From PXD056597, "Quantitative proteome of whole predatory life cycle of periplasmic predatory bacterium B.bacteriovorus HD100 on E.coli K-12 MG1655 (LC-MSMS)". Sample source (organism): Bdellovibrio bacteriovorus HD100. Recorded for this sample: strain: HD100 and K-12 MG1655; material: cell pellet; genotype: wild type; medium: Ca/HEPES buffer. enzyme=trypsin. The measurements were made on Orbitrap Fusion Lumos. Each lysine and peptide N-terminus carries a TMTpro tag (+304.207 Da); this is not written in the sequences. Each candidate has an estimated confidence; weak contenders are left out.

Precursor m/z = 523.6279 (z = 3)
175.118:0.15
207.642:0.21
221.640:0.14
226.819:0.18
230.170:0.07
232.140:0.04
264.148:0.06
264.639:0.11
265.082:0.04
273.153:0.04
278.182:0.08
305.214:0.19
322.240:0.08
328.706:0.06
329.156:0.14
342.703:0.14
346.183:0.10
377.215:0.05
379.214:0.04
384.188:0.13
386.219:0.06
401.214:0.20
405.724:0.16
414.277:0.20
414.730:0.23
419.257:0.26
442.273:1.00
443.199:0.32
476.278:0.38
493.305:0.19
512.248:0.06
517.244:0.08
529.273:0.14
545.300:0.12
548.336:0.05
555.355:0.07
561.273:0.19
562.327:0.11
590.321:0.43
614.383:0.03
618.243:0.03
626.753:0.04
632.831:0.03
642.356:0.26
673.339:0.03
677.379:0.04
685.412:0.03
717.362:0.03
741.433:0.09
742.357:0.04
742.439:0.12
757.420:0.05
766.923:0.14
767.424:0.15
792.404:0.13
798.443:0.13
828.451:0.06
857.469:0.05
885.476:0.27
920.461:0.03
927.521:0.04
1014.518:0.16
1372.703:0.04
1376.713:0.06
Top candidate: HIESGVIQPER
Certainty: 0.99
PTMs: only the fixed ones; Calculated mass: 1567.8643 Da; Error: -1.5 ppm; Intensity explained: 47%; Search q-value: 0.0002; Observed mass: 1567.862 Da
Fragment matches: 175.118 y1, 221.640 b1^2+, 278.182 b2^2+, 305.214 intact tag, 342.703 b3^2+, 377.215 b4-18^2+, 384.188 y3-17, 386.219 b4^2+, 401.214 y3, 405.724 b5-18^2+, 414.277 a1, 414.730 b5^2+, 442.273 b1, 512.248 y4-17, 529.273 y4, 555.355 b2, 642.356 y5, 798.443 y7, 828.451 b5, 885.476 y8, 927.521 b6, 1014.518 y9